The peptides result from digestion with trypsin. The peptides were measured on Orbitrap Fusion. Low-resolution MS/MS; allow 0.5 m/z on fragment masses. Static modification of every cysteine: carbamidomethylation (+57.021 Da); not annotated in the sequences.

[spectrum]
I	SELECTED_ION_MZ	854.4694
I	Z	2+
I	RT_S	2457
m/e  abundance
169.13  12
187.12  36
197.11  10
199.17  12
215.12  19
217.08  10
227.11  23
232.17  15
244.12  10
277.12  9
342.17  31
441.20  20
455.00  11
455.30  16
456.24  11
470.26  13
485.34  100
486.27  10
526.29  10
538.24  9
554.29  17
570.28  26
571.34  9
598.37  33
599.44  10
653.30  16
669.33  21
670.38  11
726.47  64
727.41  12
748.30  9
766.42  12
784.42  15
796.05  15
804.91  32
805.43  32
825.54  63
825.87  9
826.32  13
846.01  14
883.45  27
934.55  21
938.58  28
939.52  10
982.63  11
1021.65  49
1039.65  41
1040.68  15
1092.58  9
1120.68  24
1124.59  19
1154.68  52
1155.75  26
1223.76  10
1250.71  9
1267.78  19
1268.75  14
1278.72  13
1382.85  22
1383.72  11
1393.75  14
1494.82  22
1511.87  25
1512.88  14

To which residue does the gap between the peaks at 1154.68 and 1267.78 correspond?
Spacing 113.10 -> leucine or isoleucine (L/I), residue mass 113.08.

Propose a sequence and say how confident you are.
{"VPEDLDTLVQLPGVGR": "very strong, 99%"}

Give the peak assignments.
169.13 (a2) | 197.11 (b2) | 215.12 (y2-NH3) | 232.17 (y2) | 441.20 (b4) | 485.34 (y5) | 486.27 (y5 iso1) | 526.29 (a5) | 554.29 (b5) | 598.37 (y6) | 599.44 (y6 iso1) | 669.33 (b6) | 670.38 (b6 iso1) | 726.47 (y7) | 727.41 (y7 iso1) | 805.43 (y15++) | 825.54 (y8) | 883.45 (b8) | 938.58 (y9) | 939.52 (y9 iso1) | 982.63 (b9) | 1039.65 (y10) | 1040.68 (y10 iso1) | 1092.58 (b10-H2O) | 1154.68 (y11) | 1155.75 (y11 iso1) | 1223.76 (b11) | 1250.71 (y12-NH3) | 1267.78 (y12) | 1268.75 (y12 iso1) | 1382.85 (y13) | 1383.72 (y13 iso1) | 1494.82 (y14-NH3) | 1511.87 (y14) | 1512.88 (y14 iso1)

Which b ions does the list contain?
b2, b4, b5, b6, b8, b9 and b11.

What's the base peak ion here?
m/z 485.34 is labelled y5, which refers to the last 5 residues (PGVGR), charge 1+.

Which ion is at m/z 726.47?
Identity of m/z 726.47: y7 - the last 7 residues (QLPGVGR), charge 1+.

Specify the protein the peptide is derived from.
Endonuclease III (nth, A9A543), residues 110 to 125.